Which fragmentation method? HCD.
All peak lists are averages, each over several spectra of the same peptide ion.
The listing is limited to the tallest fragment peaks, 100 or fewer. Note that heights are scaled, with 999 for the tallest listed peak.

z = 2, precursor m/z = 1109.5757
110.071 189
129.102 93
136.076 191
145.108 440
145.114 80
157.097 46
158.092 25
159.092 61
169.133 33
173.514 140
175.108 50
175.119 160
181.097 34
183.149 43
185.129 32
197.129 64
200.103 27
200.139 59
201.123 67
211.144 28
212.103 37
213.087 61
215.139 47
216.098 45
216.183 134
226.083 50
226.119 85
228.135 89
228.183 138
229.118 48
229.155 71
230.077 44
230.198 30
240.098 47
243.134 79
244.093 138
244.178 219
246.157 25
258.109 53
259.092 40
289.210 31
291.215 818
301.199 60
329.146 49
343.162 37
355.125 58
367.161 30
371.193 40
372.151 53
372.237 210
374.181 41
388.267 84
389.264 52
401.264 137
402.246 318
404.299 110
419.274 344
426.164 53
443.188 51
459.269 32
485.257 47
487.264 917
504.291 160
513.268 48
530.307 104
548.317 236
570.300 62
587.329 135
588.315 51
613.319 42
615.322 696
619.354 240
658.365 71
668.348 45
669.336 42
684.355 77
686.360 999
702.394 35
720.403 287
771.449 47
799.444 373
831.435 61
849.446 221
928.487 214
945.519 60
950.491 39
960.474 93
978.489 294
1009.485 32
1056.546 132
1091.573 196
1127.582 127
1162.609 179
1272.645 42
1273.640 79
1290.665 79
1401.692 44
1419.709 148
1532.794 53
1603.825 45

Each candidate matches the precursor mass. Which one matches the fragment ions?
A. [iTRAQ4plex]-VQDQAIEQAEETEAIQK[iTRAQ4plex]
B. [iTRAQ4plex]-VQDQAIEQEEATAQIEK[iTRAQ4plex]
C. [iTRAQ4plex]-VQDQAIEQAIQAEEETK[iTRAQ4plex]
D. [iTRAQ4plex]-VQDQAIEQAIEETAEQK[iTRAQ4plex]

Chosen: D ([iTRAQ4plex]-VQDQAIEQAIEETAEQK[iTRAQ4plex]).

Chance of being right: 0.99
Labelled peaks: 291.22 [y1], 419.27 [y2], 548.32 [y3], 619.35 [y4], 720.40 [y5], 849.45 [y6], 978.49 [y7], 1091.57 [y8], 1162.61 [y9], 1290.67 [y10], 1419.71 [y11], 1532.79 [y12], 1603.83 [y13], 244.18 [b1], 372.24 [b2], 487.26 [b3], 615.32 [b4], 686.36 [b5], 799.44 [b6], 928.49 [b7], 1056.55 [b8], 1127.58 [b9], 401.26 [y2-H2O], 402.25 [y2-NH3], 530.31 [y3-H2O], 702.39 [y5-H2O], 831.44 [y6-H2O], 960.47 [y7-H2O], 1273.64 [y10-NH3], 1401.69 [y11-H2O], 668.35 [b5-H2O], 669.34 [b5-NH3], 216.18 [a1], 459.27 [a3], 587.33 [a4], 658.37 [a5], 771.45 [a6], 185.13 [int AI], 200.10 [int QA], 215.14 [int IE-CO], 216.10 [int QD-CO], 240.10 [int EQ-H2O], 243.13 [int IE], 244.09 [int QD], 258.11 [int EQ], 259.09 [int EE], 329.15 [int EQA], 371.19 [int IEQ], 372.15 [int QDQ], 443.19 [int QDQA], 145.11 [whole tag]